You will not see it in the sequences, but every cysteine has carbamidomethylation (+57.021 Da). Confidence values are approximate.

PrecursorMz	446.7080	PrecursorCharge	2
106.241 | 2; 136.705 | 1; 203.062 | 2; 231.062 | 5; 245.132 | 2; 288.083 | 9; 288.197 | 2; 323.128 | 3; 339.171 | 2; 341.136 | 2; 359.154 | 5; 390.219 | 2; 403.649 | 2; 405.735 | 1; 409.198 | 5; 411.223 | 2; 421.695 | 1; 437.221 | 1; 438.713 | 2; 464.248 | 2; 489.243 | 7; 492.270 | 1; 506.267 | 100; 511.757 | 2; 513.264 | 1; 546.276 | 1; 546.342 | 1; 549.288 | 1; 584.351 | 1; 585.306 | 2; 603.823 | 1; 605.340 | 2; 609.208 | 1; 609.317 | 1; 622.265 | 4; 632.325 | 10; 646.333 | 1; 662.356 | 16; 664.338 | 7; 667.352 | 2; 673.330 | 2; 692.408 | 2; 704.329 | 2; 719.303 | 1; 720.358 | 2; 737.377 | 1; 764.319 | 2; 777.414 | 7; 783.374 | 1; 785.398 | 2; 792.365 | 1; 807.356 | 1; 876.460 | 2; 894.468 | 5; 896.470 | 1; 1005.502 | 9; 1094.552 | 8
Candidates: {"DDGVPFSR": 0.85}
Mods: none
Molecular formula: C38H57N11O14
Share of listed intensity explained: 53%
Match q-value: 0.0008
Source protein: Amino acid transporter (PDIGIT_LOCUS15264, A0A9W4UTH7)
Residues: 398-405
Precursor neutral mass: 891.401 Da
Order not fixed by the main ion series: P5-R8
Ions assigned:
b2: 231.062
b3: 288.083
y4-NH3: 489.243
y4: 506.267
y5: 605.340
y6: 662.356

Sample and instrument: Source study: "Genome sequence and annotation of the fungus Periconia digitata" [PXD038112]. The sample under study is from Periconia digitata. Conditions of this sample: strain: Y3 (CNCM I-4278); material: mycelium. The protein sample was treated with trypsin for digestion. Recorded on timsTOF Pro.